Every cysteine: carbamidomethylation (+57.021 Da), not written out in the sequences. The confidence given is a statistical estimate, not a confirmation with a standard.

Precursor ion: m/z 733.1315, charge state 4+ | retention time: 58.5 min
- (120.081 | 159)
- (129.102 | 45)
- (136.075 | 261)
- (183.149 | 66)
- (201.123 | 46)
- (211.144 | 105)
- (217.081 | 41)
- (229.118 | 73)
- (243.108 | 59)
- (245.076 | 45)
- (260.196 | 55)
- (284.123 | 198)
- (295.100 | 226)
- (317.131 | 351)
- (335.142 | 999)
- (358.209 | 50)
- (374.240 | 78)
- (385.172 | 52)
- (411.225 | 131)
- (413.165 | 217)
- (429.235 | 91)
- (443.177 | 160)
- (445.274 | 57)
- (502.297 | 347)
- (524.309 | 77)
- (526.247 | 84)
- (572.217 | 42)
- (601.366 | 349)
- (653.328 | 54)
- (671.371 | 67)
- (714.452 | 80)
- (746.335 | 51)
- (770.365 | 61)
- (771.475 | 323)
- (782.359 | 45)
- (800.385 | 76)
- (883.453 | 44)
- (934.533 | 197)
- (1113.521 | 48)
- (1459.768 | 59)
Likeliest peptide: LDVTIEPSEEPLFPADELYGIVGANLK, probability 99%
Modified residues: none
Chemical formula: C134H209N29O44
Theoretical neutral mass: 2928.5008 Da
Mass error: -1.3 ppm
Explained intensity: 64%
Cleavages seen: 14 of 26
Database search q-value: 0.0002
Source protein: Methylcrotonoyl-CoA carboxylase beta chain, mitochondrial (MCCC2, Q9HCC0)
Residues: 300-326
Taxon: Homo sapiens
Neutral mass: 2928.497 Da
Peak labels:
260.20 y2
374.24 y3
445.27 y4
502.30 y5
601.37 y6
714.45 y7
771.48 y8
934.53 y9
524.31 y10 2+
1459.77 y14
229.12 b2
429.24 b4
671.37 b6
1113.52 b10
129.10 y1-H2O
411.23 b4-H2O
201.12 a2
183.15 int. PL-CO
211.14 int. PL
217.08 int. SE
243.11 int. GAN
245.08 int. DE
284.12 int. PAD
358.21 int. PLF
413.17 int. PADE
443.18 int. EPSE
526.25 int. PADEL
120.08 immonium F
136.08 immonium Y

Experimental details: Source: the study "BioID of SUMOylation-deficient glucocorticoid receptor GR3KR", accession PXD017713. The origin of the sample is Homo sapiens. Recorded for this sample: strain: Flp-In 293 T-REx; material: cells; genotype: BirA*-GR3KR SUMOylation-deficient glucocorticoid receptor (K277,293,703R), tetracycline-inducible; treatment: dexamethasone; time: 6 h; extract: Strep-Tactin biotin pull-down. Protein cleavage by trypsin. Fragmentation by HCD; spectra measured on LTQ Orbitrap Elite.